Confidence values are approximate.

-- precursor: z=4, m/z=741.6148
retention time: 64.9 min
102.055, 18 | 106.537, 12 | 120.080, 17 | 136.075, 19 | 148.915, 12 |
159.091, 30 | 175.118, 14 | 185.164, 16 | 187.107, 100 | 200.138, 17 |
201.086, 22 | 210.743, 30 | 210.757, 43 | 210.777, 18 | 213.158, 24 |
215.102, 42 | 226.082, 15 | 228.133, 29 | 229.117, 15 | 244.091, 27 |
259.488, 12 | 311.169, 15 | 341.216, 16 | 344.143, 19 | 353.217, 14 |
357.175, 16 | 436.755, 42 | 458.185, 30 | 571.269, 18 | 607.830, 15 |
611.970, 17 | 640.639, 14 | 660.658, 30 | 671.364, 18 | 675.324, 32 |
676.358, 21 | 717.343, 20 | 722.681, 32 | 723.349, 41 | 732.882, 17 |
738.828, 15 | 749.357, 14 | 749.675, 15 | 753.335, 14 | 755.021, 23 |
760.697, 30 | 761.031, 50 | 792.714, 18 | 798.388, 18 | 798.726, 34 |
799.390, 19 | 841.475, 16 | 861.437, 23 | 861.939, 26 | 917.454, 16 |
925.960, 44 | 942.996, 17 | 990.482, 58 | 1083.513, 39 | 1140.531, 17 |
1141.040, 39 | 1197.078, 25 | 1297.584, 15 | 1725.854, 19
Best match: DVENILNWEENQQHNVEIPFRPSR
Conf.: 99%
Lower-ranked matches: none
Modified residues: none | Formula: C129H195N39O42 | Mass error: -0.7 ppm | Intensity explained: 61% | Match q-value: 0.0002 | Protein: Cytoplasmic aconitate hydratase (LOC116308622, A0A6P8J4I9) | Location: 62-85 | Neutral mass: 2962.430 Da | Residues the ladder does not order: D1-V2, N11-Q13, N15-E17, I18-S23
Matched peaks: 187.107 (a2) | 990.482 (y16²⁺) | 761.031 (y18³⁺ 13C) | 925.960 (y15²⁺) | 436.755 (y7²⁺) | 215.102 (b2) | 1141.040 (y18²⁺ 13C) | 1083.513 (y17²⁺) | 722.681 (y17³⁺) | 159.091 (imm W) | 760.697 (y18³⁺) | 458.185 (b4) | 660.658 (y16³⁺) | 228.133 (NI internal) | 244.091 (EN internal) | 861.939 (y14²⁺ 13C) | 1197.078 (y19²⁺) | 861.437 (y14²⁺) | 676.358 (y11²⁺) | 344.143 (b3) | 798.388 (b7) | 571.269 (b5) | 102.055 (imm E) | 200.138 (NI-CO internal) | 1140.531 (y18²⁺) | 120.080 (imm F) | 341.216 (NIL internal) | 917.454 (y15-NH3²⁺) | 357.175 (ENI internal) | 226.082 (EN-H2O internal) | 607.830 (y10²⁺) | 229.117 (VE internal) | 175.118 (y1)

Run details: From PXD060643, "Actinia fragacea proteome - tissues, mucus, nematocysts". The analysed material came from Actinia fragacea. Experimental condition: extract: SDT buffer protein extract, trypsin digest. Digestion protease: trypsin. The mass spectrometer used for acquisition was Q Exactive HF.